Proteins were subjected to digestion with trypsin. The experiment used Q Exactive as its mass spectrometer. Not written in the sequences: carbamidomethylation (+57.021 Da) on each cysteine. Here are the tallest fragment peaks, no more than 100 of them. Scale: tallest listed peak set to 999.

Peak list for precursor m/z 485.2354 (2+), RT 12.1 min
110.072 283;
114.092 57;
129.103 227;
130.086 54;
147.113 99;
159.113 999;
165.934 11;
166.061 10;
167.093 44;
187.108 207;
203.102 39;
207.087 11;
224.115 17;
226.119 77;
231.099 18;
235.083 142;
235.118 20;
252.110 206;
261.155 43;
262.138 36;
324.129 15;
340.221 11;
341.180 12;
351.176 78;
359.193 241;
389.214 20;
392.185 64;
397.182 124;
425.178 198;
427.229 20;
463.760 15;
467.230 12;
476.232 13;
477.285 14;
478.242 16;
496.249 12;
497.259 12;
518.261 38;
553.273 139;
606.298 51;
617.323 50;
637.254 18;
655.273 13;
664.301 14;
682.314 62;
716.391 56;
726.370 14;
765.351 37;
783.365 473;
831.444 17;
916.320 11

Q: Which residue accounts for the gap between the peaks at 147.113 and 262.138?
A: A residue mass of 115.027, that of aspartate (D), matches the observed gap of 115.025.

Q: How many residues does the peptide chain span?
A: A total of 9 residues.

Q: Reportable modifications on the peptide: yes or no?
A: None to report.

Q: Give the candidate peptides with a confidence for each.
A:
1. SVTEGHPDK (confidence 99%)

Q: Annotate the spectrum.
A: 110.072 immonium H | 129.103 y1-H2O | 130.086 y1-NH3 | 147.113 y1 | 159.113 a2 | 187.108 b2 | 203.102 internal-TE-CO | 231.099 internal-TE | 235.118 internal-HP | 262.138 y2 | 324.129 internal-EGH | 341.180 y3-H2O | 359.193 y3 | 392.185 y7(2+) | 425.178 internal-TEGH | 476.232 precursor-H2O(2+) | 478.242 y4-H2O | 496.249 y4 | 553.273 y5 | 664.301 y6-H2O | 682.314 y6 | 765.351 y7-H2O | 783.365 y7

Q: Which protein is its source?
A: S-adenosylmethionine synthase (metK, A0A0D7XTR5), residues 12 to 20.